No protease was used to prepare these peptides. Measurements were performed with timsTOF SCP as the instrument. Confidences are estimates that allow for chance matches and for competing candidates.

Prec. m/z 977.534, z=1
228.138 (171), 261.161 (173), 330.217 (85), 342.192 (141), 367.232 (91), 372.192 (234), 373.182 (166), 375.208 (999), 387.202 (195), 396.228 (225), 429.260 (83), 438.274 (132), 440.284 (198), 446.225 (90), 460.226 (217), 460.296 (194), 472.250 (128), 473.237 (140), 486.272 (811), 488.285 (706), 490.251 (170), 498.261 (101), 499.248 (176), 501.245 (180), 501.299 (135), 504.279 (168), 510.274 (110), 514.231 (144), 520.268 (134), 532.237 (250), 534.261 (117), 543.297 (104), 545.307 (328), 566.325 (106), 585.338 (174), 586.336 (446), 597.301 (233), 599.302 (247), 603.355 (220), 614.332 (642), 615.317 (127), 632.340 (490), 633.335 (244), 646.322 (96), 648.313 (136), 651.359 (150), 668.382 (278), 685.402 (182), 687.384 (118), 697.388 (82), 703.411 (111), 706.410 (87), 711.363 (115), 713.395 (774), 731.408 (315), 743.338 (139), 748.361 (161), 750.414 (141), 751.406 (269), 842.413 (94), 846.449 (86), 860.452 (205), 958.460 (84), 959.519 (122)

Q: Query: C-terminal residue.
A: V, that is, valine.

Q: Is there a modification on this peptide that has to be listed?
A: No, nothing to report.

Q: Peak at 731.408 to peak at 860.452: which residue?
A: The observed gap, 129.044, agrees with the residue mass of glutamate (E), 129.043.

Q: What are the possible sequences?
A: VQFLGSVEV [secure, 99%]

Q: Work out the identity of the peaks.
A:
228.138: b2
261.161: FL internal
375.208: b3
460.296: a4
472.250: y5-H2O
488.285: b4
490.251: y5
545.307: b5
585.338: y6-H2O
614.332: b6-H2O
615.317: b6-NH3
632.340: b6
633.335: b6 isotope
703.411: a7
713.395: b7-H2O
731.408: b7
750.414: y7
860.452: b8
959.519: p-H2O

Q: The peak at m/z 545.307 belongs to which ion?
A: The ion b5 gives the peak at m/z 545.307; it corresponds to the first 5 residues (VQFLG), charge 1+.